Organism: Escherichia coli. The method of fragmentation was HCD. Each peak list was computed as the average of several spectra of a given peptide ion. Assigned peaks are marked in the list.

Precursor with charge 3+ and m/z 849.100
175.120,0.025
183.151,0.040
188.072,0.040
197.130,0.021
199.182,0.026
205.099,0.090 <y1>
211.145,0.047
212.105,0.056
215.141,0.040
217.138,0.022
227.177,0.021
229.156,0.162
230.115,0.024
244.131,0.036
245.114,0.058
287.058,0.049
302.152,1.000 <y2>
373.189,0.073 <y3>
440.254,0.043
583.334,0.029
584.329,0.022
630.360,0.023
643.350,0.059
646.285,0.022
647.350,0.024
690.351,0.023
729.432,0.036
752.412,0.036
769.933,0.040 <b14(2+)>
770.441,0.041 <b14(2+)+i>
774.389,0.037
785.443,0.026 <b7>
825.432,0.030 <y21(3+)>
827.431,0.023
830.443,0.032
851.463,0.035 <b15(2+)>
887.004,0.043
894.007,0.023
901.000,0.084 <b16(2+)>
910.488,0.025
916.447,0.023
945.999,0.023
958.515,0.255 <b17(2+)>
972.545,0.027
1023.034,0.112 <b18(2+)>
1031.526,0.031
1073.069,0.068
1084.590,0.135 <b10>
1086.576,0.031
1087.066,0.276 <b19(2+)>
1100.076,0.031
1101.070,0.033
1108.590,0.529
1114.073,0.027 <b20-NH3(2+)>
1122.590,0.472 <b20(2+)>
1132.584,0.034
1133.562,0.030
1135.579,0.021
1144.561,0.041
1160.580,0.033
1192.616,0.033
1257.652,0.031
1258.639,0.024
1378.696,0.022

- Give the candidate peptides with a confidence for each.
  AIREIMALADLANRYVDEQAPW, high, 99%